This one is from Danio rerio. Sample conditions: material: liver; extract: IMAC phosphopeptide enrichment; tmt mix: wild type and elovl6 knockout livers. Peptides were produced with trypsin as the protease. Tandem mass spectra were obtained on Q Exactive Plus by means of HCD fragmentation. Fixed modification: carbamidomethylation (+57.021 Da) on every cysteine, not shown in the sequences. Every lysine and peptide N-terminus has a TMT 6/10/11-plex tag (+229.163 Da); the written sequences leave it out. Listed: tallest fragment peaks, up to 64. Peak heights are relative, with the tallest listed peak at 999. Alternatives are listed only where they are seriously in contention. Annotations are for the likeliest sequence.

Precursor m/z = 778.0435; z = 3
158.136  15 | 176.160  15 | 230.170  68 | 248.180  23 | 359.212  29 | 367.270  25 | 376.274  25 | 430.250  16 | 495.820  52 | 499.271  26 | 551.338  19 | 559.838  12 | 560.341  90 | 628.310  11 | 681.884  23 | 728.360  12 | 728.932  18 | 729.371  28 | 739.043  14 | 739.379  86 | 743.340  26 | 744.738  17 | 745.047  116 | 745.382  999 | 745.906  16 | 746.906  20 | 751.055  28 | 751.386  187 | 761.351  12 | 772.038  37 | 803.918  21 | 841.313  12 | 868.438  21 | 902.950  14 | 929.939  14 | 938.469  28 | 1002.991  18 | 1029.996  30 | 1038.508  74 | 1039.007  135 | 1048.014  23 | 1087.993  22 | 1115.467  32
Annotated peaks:
- y1+, 376.274
- y2++, 367.270
- y5++, 495.820
- y6++, 560.341
- y8++, 681.884
- y10++, 803.918
- y11++, 868.438
- b1+, 359.212
- b2+, 430.250
- b5+, 841.313
- y6-H2O++, 551.338
- y12-H3PO4++, 902.950
- y13-H3PO4++, 938.469
- b3-H3PO4+, 499.271
- b4-H3PO4+, 628.310
- b5-H3PO4+, 743.340
- b8-H3PO4+, 1115.467
- b13-H3PO4++, 929.939
- precursor-H3PO4+++, 745.382
- precursor-H2O+++, 772.038
- tag ion, 230.170
Peptide: EAS[+79.9663]EDEQDEGAEKK
Match probability: 99%
Elemental formula: C85[13C]12H158N20[15N]3O40P
Matched intensity: 63%
Cleavages seen: 10 of 13